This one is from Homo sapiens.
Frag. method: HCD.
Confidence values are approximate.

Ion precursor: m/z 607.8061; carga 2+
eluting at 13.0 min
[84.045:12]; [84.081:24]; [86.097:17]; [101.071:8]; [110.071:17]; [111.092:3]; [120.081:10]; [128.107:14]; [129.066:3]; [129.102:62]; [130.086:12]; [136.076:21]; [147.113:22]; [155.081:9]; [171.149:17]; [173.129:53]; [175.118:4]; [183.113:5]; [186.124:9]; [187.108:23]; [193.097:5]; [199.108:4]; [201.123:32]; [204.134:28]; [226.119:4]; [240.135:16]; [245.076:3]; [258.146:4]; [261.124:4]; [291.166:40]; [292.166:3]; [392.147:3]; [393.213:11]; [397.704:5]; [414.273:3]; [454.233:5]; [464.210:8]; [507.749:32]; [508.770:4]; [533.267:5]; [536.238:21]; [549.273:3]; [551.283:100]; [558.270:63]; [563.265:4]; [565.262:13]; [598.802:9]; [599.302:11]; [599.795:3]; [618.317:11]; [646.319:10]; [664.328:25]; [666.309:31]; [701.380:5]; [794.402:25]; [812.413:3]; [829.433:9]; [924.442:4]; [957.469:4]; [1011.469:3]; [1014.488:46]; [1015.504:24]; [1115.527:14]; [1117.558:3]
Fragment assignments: 84.081 imm(K-NH3), 129.102 y1-H2O, 130.086 y1-NH3, 136.076 imm(Y), 147.113 y1, 173.129 a2, 183.113 b2-H2O, 186.124 y2-H2O, 187.108 y2-NH3, 201.123 b2, 204.134 y2, 240.135 b3-H2O, 258.146 b3, 261.124 int. PY, 291.166 y3, 292.166 int. YK, 397.704 y7^2+, 454.233 y4, 464.210 int. GYKD, 507.749 y9^2+, 533.267 y5-H2O, 549.273 y10-H2O^2+, 551.283 y5, 558.270 y10^2+, 598.802 parent-H2O^2+, 599.302 parent-H2O^2+ isotope, 646.319 b6-H2O, 664.328 b6, 666.309 y6, 794.402 y7, 924.442 b8, 957.469 y8, 1011.469 b9, 1014.488 y9, 1115.527 y10
Candidate peptides:
#1 VTGYKDPYSGK | 0.99
Mods: none
Molecular formula: C55H83N13O18
Intensity explained: 76%
Taxon: Homo sapiens
Measured neutral mass: 1213.598 Da
Order not shown by the fragments: none